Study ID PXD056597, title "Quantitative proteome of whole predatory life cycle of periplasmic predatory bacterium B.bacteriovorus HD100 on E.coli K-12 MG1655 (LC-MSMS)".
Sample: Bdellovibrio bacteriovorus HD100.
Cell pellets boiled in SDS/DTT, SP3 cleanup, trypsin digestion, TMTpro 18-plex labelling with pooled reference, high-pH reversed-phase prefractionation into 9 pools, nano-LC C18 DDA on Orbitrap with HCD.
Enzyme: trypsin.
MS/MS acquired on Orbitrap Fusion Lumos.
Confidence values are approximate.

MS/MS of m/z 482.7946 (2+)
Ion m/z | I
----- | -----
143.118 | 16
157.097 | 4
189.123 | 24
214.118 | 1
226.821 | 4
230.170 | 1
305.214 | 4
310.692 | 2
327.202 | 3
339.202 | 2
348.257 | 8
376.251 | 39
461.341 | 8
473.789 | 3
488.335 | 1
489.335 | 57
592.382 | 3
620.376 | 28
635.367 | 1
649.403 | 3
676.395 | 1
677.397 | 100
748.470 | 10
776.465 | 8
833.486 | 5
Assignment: (tmtpro)-AIMGVGL (50%) / (tmtpro)-AIMGVGI (50%)
Leucine and isoleucine cannot be told apart here.
Peak annotations (best match): 677.397 = b4, 489.335 = b2, 376.251 = b1, 620.376 = b3, 189.123 = y2, 748.470 = a5, 776.465 = b5, 348.257 = a1, 461.341 = a2, 833.486 = b6, 305.214 = cleaved tag, 157.097 = internal GV, 473.789 = precursor-H2O(2+), 592.382 = a3, 327.202 = y4-H2O, 649.403 = a4, 214.118 = internal GVG